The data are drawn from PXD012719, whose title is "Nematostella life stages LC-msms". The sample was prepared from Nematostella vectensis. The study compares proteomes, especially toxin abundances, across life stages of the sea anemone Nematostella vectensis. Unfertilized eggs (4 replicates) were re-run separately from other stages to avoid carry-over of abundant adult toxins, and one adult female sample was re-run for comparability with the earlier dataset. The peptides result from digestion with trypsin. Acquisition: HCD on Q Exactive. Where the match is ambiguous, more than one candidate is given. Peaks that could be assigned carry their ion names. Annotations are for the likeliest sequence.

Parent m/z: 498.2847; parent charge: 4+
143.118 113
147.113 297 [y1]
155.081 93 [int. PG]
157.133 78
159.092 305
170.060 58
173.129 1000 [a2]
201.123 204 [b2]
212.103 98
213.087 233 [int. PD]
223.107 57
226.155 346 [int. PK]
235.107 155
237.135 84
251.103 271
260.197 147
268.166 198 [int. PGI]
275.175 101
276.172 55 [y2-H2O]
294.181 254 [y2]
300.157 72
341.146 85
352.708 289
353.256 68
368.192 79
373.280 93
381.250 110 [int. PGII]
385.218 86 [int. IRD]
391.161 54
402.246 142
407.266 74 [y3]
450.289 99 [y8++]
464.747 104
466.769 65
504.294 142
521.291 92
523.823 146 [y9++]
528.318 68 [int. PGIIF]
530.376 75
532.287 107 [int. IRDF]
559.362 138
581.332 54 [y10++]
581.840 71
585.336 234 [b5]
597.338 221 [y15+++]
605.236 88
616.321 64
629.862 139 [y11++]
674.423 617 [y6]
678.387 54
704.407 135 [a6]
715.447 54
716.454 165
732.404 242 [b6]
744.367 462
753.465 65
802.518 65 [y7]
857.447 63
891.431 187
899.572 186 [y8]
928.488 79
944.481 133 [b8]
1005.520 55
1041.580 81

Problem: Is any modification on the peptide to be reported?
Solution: Modifications to report: none.

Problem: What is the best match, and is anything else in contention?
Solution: SLIRDFPDFPKPGIIFK [secure]

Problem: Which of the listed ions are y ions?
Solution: y1, y2, y3, y6, y7, y8, y9, y10, y11 and y15.

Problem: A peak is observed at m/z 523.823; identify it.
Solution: At m/z 523.823 the ion is y9++, which denotes the last 9 residues (FPKPGIIFK), charge 2+.

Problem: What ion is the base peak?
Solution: The signal at m/z 173.129 corresponds to a2, namely the first 2 residues (SL), charge 1+, minus CO.

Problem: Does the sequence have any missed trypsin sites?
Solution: 1 missed: after R4.